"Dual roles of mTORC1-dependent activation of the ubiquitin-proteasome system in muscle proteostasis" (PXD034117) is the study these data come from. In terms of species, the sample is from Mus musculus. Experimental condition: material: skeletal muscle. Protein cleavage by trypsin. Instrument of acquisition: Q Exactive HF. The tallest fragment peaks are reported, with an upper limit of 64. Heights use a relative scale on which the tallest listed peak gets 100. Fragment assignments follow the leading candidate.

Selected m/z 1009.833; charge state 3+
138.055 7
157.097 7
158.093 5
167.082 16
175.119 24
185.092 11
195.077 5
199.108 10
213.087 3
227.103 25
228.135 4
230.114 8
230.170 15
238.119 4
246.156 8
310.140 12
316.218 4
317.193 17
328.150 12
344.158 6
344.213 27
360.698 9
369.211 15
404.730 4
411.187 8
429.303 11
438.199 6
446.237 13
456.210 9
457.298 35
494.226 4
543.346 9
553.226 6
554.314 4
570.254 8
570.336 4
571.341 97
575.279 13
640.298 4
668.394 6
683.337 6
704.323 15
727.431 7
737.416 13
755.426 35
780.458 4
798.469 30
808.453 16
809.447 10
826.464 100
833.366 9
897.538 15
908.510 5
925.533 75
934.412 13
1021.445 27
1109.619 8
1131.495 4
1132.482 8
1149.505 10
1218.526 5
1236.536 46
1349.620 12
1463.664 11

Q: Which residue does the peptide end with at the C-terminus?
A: Arginine, R.

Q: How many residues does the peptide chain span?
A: A total of 26 residues.

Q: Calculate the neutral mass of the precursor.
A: Evaluating 3 × (m/z − 1.00728) gives 3026.477 Da.

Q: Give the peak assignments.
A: 175.119 is y1; 246.156 is y2; 317.193 is y3; 446.237 is y4; 575.279 is y5; 704.323 is y6; 833.366 is y7; 934.412 is y8; 1021.445 is y9; 1149.505 is y10; 1236.536 is y11; 1349.620 is y12; 1463.664 is y13; 344.213 is b1; 457.298 is b2; 571.341 is b3; 668.394 is b4; 755.426 is b5; 826.464 is b6; 925.533 is b7; 1109.619 is b9; 158.093 is y1-NH3; 1131.495 is y10-H2O; 1132.482 is y10-NH3; 1218.526 is y11-H2O; 554.314 is b3-NH3; 737.416 is b5-H2O; 808.453 is b6-H2O; 908.510 is b7-NH3; 316.218 is a1; 429.303 is a2; 543.346 is a3; 727.431 is a5; 798.469 is a6; 897.538 is a7; 157.097 is int PS-CO; 167.082 is int PS-H2O; 185.092 is int PS; 199.108 is int PE-CO; 227.103 is int PE; 228.135 is int LN; 230.114 is int TQ; 310.140 is int PET-H2O; 328.150 is int PET; 344.158 is int TQN; 411.187 is int PSPE; 456.210 is int PETQ; 570.254 is int PETQN; 640.298 is int PSPETQ; 683.337 is int PETQNL; 230.170 is whole tag

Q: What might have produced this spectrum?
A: (+229.16)-NLNPSAVPSPETQNLSQSTEEEEAAR
Probability: 0.99

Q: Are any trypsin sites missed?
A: None.